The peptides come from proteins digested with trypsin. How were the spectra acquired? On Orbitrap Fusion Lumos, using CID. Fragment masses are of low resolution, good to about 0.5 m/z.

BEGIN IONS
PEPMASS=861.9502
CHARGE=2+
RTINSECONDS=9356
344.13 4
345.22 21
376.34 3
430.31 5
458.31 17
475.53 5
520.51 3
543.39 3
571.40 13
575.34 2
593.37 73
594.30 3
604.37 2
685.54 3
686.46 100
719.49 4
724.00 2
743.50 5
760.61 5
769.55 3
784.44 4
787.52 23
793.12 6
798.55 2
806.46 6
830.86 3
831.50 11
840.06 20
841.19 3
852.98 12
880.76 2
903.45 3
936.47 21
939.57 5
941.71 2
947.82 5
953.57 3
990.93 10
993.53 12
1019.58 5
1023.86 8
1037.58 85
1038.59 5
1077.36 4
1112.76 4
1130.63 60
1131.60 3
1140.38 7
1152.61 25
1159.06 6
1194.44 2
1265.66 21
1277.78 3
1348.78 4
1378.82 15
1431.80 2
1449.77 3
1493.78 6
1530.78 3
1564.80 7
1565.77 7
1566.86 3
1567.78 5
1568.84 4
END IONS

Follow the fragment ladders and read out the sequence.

The precursor's neutral mass is 1721.886 Da, given m/z 861.9502 and charge 2+.

From a start of water plus a proton (19.018), the y ions read from the C-terminal end:
y ion 593.37: +574.35 = an unread stretch
y ion 936.47: +343.10 = an unread stretch
y ion 1037.58: +101.11 = T
y ion 1152.61: +115.03 = D
y ion 1265.66: +113.05 = L/I
y ion 1378.82: +113.16 = L/I
What is left from the last y ion to MH+: 344.07 = D with the terminal +229.16

Reading the b ions from the N-terminus, with a proton (1.007) as the start:
b1 345.22: +344.21 = D with the terminal +229.16
b2 458.31: +113.09 = L/I
b3 571.40: +113.09 = L/I
b4 686.46: +115.06 = D
b5 787.52: +101.06 = T
b ion 1130.63: +343.11 = an unread stretch
b ion 1277.78: +147.15 = F
b ion 1348.78: +71.00 = A
b ion 1449.77: +100.99 = T
Taking water and the last b ion from MH+ leaves 255.11 = maybe R + V; order not shown

What the steps support is (+229.16)-DLLDT<343.11>FAT<255.11>; they leave the rest open. Each L may be isoleucine.

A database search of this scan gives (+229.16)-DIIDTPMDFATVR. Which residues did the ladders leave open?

343.11 = PMD (calculated 343.120)
255.11 = VR (calculated 255.170)
Total: 1721.886 Da calculated, 1721.886 Da from the precursor.

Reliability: 99%
What each peak is:
- b4, 686.46
- y9, 1037.58
- y5, 593.37
- b8, 1130.63
- y10, 1152.61
- b5, 787.52
- b1, 345.22
- y8, 936.47
- y11, 1265.66
- b2, 458.31
- y12, 1378.82
- b3, 571.40
- precursor-H2O++, 852.98
- a2, 430.31
- y9-H2O, 1019.58
- y9 13C, 1038.59
- b10, 1348.78
- b8 13C, 1131.60
- b12-H2O, 1530.78
- a3, 543.39
- b5-H2O, 769.55
- b9, 1277.78
- b11, 1449.77
- y5 13C, 594.30
- b11-H2O, 1431.80
- y5-H2O, 575.34